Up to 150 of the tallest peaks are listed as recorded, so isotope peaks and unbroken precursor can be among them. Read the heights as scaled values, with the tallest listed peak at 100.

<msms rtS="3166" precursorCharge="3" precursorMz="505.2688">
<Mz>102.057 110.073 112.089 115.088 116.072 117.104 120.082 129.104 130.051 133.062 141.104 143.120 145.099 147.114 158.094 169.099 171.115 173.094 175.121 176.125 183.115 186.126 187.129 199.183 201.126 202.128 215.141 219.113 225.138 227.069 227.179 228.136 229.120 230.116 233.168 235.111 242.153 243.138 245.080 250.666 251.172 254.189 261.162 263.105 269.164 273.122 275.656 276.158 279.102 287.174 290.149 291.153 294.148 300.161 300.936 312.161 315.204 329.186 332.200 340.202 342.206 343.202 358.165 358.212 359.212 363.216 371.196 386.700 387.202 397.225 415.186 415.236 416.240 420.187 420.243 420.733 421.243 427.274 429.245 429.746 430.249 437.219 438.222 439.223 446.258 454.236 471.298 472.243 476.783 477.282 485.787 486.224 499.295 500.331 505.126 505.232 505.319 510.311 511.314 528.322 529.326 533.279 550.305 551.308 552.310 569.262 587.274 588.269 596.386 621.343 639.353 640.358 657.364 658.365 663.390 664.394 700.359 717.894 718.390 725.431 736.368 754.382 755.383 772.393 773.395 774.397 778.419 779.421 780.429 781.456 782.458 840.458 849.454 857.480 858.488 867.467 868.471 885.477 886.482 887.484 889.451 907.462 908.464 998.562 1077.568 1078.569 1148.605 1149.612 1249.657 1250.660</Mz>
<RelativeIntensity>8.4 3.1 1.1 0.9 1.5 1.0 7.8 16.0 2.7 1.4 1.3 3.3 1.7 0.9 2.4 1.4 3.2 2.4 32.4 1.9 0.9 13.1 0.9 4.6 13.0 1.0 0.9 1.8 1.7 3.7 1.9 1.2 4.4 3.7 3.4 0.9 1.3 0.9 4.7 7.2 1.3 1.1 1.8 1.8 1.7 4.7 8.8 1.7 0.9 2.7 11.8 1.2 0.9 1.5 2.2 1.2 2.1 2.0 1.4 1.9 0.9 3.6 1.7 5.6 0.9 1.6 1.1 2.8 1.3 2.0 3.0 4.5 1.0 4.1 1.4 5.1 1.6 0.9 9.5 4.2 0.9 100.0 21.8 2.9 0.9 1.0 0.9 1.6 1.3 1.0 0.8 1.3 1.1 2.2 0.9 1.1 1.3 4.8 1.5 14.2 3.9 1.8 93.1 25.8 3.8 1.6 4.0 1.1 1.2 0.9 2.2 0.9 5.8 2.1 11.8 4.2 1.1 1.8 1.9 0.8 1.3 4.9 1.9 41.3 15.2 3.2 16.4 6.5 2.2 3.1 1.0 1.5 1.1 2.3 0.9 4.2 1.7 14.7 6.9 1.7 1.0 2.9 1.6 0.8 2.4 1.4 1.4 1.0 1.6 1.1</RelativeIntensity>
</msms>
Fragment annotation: 112.089 [imm R-NH3]; 120.082 [imm F]; 158.094 [y1-NH3]; 175.121 [y1]; 176.125 [y1 M+1]; 183.115 [int VT-H2O]; 199.183 [int II-CO]; 201.126 [int VT]; 202.128 [int VT M+1]; 219.113 [y3++]; 227.179 [int II]; 228.136 [b2]; 233.168 [int IF-CO]; 235.111 [int FD-CO]; 242.153 [int QI]; 261.162 [int IF]; 263.105 [int FD]; 273.122 [y2-NH3]; 275.656 [y4++]; 276.158 [y4++ M+1]; 290.149 [y2]; 291.153 [y2 M+1]; 437.219 [y3]; 438.222 [y3 M+1]; 439.223 [y3 M+2]; 533.279 [y4-NH3]; 550.305 [y4]; 551.308 [y4 M+1]; 552.310 [y4 M+2]; 1077.568 [b9]; 1078.569 [b9 M+1]
Candidate: NIIVTRDQIFDR with an aluminium ion in place of three protons (+23.958 Da); the site is not settled
Reliability: high

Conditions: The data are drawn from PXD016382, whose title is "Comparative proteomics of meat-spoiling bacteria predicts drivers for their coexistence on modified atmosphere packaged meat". Digestion was done with trypsin. Instrument and fragmentation method: Q Exactive HF-X, HCD.